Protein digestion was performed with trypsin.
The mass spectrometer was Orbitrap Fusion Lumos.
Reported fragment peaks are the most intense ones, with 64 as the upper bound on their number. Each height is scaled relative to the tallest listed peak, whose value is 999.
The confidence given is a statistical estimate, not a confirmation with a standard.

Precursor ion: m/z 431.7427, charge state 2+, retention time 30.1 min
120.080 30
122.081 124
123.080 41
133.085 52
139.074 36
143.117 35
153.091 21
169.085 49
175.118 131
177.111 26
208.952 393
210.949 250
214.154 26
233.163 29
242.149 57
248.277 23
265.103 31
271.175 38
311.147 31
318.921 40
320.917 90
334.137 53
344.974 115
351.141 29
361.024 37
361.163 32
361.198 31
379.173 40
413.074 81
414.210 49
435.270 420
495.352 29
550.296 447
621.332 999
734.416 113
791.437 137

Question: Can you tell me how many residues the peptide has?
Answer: Peptide length = 8 residues.

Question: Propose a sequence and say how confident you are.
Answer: AGIADFLR
Est. probability: 99%

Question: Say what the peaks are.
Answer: Imm-F = 120.080; y1 = 175.118; a3 = 214.154; b3 = 242.149; y2-NH3 = 271.175; internal ADF = 334.137; y3 = 435.270; y4 = 550.296; y5 = 621.332; y6 = 734.416; y7 = 791.437

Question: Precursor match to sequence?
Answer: m/z calculated: 431.7427. Resulting error: 0.0 ppm.

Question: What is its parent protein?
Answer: Uncharacterized protein (SS50377_16044, V6LIK1), residues 179 to 186.